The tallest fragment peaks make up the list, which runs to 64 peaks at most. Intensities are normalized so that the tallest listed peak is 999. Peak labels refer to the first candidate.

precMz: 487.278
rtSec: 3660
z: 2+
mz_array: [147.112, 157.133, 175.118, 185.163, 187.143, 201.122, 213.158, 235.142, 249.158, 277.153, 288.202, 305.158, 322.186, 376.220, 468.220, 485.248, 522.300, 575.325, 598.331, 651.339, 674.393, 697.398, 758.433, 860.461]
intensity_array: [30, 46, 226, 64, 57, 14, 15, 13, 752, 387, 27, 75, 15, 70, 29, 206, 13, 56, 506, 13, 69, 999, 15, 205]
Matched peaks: 175.118 y1 | 185.163 internal VL-CO | 213.158 internal VL | 249.158 a2 | 277.153 b2 | 305.158 y2-NH3 | 322.186 y2 | 376.220 b3 | 468.220 y3-NH3 | 485.248 y3 | 598.331 y4 | 697.398 y5 | 860.461 y6
Proposed peptide: LYVLYFR
Estimated confidence: secure, 99%
Elemental formula: C50H72N10O10
Share of listed intensity explained: 91%
Cleavages seen: 6 of 6
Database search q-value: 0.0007

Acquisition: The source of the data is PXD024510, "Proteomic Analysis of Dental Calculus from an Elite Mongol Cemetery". Sample details: organism: Homo sapiens; material: dental calculus (archaeological); extract: SP3 protein extraction, trypsin digest. Peptides were generated by digestion with trypsin. Measured on Q Exactive.